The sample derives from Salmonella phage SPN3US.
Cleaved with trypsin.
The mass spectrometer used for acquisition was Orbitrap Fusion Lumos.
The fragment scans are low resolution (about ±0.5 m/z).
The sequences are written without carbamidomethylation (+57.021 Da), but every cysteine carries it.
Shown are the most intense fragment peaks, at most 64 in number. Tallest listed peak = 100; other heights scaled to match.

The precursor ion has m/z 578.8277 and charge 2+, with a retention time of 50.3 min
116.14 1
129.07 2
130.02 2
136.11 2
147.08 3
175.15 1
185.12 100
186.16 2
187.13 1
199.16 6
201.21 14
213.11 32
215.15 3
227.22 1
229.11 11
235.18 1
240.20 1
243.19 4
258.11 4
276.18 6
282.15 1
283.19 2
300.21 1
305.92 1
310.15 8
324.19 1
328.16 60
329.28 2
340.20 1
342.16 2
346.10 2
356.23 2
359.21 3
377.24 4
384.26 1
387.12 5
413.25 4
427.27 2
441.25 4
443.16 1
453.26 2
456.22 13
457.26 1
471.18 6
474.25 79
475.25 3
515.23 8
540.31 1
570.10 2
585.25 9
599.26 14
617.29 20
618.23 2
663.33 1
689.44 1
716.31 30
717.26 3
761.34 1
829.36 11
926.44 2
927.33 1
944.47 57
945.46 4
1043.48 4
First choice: LVDIVE(me)PTEK
Probability correct: 90%
Other contenders: none in contention
Precursor error: +1.9 ppm
Share of listed intensity explained: 81%
Cleavages seen: 9 of 9
Precursor neutral mass: 1155.641 Da
Order not shown by the fragments: none
Peak assignments: {"y1-H2O": 129.07, "y1": 147.08, "a2": 185.12, "b2": 213.11, "y2-H2O": 258.11, "y2": 276.18, "b3-H2O": 310.15, "b3": 328.16, "y3-H2O": 359.21, "y3": 377.24, "a4": 413.25, "b4": 441.25, "y4-H2O": 456.22, "y4": 474.25, "y4+i": 475.25, "y5-H2O": 599.26, "y5": 617.29, "y5+i": 618.23, "y6": 716.31, "y6+i": 717.26, "y7": 829.36, "y8-H2O": 926.44, "y8-H2O+i": 927.33, "y8": 944.47, "y8+i": 945.46, "y9": 1043.48}